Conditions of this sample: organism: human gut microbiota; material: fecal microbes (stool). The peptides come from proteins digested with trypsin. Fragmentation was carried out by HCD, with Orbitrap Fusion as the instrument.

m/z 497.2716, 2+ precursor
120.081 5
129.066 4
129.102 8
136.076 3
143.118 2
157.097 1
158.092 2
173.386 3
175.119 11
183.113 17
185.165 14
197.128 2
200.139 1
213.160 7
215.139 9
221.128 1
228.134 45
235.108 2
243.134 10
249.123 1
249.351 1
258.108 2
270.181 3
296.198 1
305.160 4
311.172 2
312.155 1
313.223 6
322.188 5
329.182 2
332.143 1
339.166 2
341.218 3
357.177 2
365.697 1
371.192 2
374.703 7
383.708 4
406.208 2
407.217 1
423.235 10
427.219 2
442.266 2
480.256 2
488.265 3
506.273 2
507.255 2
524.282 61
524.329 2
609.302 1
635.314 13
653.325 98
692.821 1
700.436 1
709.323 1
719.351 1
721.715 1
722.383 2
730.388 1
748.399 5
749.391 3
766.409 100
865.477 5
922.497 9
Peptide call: AGVLETTFR, probability 99%
PTMs: none; Chemical formula: C44H72N12O14; Calculated mass: 992.5291 Da; Precursor mass error: -0.5 ppm; Matched intensity: 87%; Backbone bonds with an ion: 8 of 8; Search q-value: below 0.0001; Precursor neutral mass: 992.529 Da; Order not shown by the fragments: none
Fragment ions:
m/z 120.08: imm F
m/z 129.07: b2
m/z 129.10: internal GV-CO
m/z 157.10: internal GV
m/z 158.09: y1-NH3
m/z 175.12: y1
m/z 185.17: internal VL-CO
m/z 200.14: a3
m/z 213.16: internal VL
m/z 215.14: internal LE-CO
m/z 221.13: internal TF-CO
m/z 228.13: b3
m/z 243.13: internal LE
m/z 249.12: internal TF
m/z 270.18: internal GVL
m/z 305.16: y2-NH3
m/z 313.22: a4
m/z 322.19: y2
m/z 332.14: internal ETT
m/z 341.22: b4
m/z 374.70: y6-H2O^2
m/z 383.71: y6^2
m/z 406.21: y3-NH3
m/z 423.24: y3
m/z 488.27: p-H2O^2
m/z 506.27: y4-H2O
m/z 507.26: y4-NH3
m/z 524.28: y4
m/z 635.31: y5-H2O
m/z 653.33: y5
m/z 748.40: y6-H2O
m/z 766.41: y6
m/z 865.48: y7
m/z 922.50: y8